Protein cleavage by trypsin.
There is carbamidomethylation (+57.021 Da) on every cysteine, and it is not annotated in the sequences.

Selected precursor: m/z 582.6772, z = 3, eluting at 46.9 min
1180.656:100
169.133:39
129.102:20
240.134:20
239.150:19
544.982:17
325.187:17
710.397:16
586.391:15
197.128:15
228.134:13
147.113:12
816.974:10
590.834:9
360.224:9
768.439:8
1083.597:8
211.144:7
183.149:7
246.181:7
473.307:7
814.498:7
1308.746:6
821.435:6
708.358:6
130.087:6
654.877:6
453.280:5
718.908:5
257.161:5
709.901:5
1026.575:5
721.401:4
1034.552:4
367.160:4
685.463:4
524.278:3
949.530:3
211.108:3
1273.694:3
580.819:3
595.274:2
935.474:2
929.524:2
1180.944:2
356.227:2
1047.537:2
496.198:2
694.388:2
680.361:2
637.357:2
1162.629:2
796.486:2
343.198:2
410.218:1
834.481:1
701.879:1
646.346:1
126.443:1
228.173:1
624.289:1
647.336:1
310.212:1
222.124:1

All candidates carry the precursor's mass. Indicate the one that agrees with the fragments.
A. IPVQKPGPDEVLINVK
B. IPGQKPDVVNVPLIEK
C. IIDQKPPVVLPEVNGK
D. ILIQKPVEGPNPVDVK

A
b and y ions with a match: 22 for A, 4 for B, 2 for C and 4 for D.

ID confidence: 99%
Identified fragments: 129.102: y1-H2O; 130.087: y1-NH3; 147.113: y1; 169.133: int PV-CO; 183.149: a2; 197.128: int PV; 211.144: b2; 228.134: int VQ; 246.181: y2; 257.161: int QK; 310.212: b3; 325.187: int PVQ; 343.198: y3-NH3; 356.227: int VQK; 360.224: y3; 367.160: int PGPD; 453.280: int PVQK; 473.307: y4; 544.982: y15+++; 580.819: b11++; 586.391: y5; 590.834: y11++; 595.274: int PGPDEV; 637.357: b12++; 654.877: y12++; 685.463: y6; 709.901: y13-H2O++; 710.397: y13-NH3++; 718.908: y13++; 768.439: y14++; 796.486: y7-H2O; 814.498: y7; 816.974: y15++; 929.524: y8; 1026.575: y9; 1083.597: y10; 1162.629: y11-H2O; 1180.656: y11; 1273.694: b12; 1308.746: y12